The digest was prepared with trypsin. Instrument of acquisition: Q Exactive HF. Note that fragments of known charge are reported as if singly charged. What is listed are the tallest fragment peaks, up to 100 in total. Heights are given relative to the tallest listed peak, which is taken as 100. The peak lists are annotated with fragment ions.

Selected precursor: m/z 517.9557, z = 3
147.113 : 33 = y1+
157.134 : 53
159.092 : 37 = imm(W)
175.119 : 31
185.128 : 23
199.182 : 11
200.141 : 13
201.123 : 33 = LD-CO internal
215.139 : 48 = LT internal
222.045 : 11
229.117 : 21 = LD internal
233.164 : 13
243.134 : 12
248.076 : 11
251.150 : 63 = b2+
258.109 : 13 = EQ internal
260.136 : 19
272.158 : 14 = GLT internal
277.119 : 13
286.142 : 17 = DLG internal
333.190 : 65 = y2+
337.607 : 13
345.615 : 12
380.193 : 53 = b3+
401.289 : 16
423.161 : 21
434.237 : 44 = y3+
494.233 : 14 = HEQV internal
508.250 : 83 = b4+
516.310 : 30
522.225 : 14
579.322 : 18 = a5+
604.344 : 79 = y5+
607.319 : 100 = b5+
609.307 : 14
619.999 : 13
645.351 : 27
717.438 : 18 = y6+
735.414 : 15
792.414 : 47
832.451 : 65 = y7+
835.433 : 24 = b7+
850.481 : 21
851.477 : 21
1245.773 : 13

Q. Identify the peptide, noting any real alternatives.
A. LHEQVLDLGLTWK 0.99

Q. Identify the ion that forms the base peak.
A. m/z 607.319 is due to b5+, that is, the first 5 residues (LHEQV), charge 1+.

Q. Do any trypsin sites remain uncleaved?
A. Count: 0.

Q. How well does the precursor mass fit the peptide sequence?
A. The error is -0.3 ppm, given a calculated m/z of 517.9558.